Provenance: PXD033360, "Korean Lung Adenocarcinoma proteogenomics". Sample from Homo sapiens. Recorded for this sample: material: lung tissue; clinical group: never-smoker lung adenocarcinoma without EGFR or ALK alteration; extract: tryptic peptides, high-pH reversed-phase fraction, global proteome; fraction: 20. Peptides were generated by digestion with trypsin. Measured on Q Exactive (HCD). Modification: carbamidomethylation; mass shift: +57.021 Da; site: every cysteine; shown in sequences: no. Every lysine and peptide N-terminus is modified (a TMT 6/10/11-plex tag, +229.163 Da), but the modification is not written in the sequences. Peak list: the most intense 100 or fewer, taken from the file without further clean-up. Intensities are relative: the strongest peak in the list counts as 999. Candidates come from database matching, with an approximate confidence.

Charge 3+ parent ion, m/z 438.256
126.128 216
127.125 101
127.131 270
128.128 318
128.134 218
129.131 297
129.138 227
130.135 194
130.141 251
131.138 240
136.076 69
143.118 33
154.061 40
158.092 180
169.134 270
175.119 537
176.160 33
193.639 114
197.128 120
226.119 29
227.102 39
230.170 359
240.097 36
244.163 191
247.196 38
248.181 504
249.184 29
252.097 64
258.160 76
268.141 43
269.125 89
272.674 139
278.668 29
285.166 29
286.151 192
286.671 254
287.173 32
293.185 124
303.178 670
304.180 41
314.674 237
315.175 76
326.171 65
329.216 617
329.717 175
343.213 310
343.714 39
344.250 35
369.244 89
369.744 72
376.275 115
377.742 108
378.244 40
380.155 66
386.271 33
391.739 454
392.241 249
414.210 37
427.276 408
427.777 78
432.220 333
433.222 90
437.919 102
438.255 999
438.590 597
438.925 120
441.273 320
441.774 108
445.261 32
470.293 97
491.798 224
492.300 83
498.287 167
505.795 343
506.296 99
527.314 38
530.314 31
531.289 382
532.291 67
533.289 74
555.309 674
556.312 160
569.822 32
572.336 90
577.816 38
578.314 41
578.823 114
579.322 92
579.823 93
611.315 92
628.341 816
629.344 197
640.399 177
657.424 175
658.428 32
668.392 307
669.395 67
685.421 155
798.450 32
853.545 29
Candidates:
1) REGLPVEQR (prob. 99%)
Modifications: only the fixed ones; Chemical formula: C53[13C]4H98N17[15N]O17; Backbone bonds with an ion: 8 of 8; Protein: Alpha-ketoglutarate-dependent dioxygenase FTO (FTO, Q9C0B1); Residues: 423-431; Protein's organism: Homo sapiens; Residues whose order the peaks leave open: none
Fragment assignments:
126.13	reporter
127.13	reporter
127.13	reporter
128.13	reporter
128.13	reporter
129.13	reporter
129.14	reporter
130.14	reporter
130.14	reporter
131.14	reporter
158.09	y1-NH3
169.13	PV-CO internal
175.12	y1
193.64	b1^2
197.13	PV internal
230.17	tag ion
258.16	b2^2
285.17	y2-H2O
286.15	y2-NH3
286.67	b3^2
287.17	b3^2 isotope
303.18	y2
304.18	y2 isotope
314.67	y5^2
315.18	y5^2 isotope
326.17	PVE internal
343.21	b4^2
343.71	b4^2 isotope
386.27	b1
391.74	b5^2
392.24	b5^2 isotope
414.21	y3-H2O
432.22	y3
433.22	y3 isotope
438.26	parent^3
438.59	parent^3 isotope
438.93	parent^3 2nd isotope
441.27	b6^2
441.77	b6^2 isotope
498.29	b2-NH3
505.80	b7^2
506.30	b7^2 isotope
531.29	y4
532.29	y4 isotope
555.31	b3-NH3
556.31	b3-NH3 isotope
569.82	b8^2
572.34	b3
611.32	y5-NH3
628.34	y5
629.34	y5 isotope
657.42	a4
658.43	a4 isotope
668.39	b4-NH3
669.40	b4-NH3 isotope
685.42	b4
798.45	y7